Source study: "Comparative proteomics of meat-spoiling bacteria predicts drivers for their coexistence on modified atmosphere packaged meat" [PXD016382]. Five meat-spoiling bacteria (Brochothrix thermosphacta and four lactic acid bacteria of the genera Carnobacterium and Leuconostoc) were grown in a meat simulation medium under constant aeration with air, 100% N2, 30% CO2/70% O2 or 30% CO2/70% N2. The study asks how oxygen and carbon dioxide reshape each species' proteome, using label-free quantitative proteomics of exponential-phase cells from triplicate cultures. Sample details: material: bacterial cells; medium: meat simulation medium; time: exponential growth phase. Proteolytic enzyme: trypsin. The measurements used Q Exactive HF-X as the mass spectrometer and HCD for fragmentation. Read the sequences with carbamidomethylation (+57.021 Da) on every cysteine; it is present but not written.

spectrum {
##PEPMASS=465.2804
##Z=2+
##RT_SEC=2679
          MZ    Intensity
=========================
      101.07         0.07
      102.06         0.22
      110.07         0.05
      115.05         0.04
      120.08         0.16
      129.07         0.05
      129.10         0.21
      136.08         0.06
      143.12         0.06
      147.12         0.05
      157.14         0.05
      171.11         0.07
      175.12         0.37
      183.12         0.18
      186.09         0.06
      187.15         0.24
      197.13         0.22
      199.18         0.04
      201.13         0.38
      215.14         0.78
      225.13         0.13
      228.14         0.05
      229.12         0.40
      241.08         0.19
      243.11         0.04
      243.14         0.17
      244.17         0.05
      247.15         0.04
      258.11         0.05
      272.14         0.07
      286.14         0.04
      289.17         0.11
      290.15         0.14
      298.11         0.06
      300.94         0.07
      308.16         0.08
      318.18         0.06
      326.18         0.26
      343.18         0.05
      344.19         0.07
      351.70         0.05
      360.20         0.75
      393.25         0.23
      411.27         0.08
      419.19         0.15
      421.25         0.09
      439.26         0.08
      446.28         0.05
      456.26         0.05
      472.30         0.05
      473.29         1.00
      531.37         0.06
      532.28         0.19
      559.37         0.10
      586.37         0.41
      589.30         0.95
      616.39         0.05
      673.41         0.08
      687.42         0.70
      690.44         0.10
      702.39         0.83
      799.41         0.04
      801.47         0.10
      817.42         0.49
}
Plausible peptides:
* ELTLLANR, 0.99
Modifications: none | Elemental formula: C40H72N12O13 | Calculated monoisotopic mass: 928.5342 Da | Precursor error: +13.0 ppm | Protein match: 2-succinyl-5-enolpyruvyl-6-hydroxy-3-cyclohexene-1-carboxylate synthase (menD, A0AAW9JUB2) | Location: 422-429 | Taxon: Carnobacterium maltaromaticum | Measured neutral mass: 928.546 Da
Peak assignments: [(473.29, "y4"), (215.14, "a2"), (360.20, "y3"), (687.42, "y6"), (586.37, "y5"), (175.12, "y1"), (326.18, "b3-H2O"), (102.06, "a1"), (243.14, "b2"), (225.13, "b2-H2O"), (289.17, "y2"), (439.26, "b4-H2O"), (272.14, "y2-NH3"), (344.19, "b3"), (186.09, "int. AN"), (343.18, "y3-NH3"), (456.26, "y4-NH3")]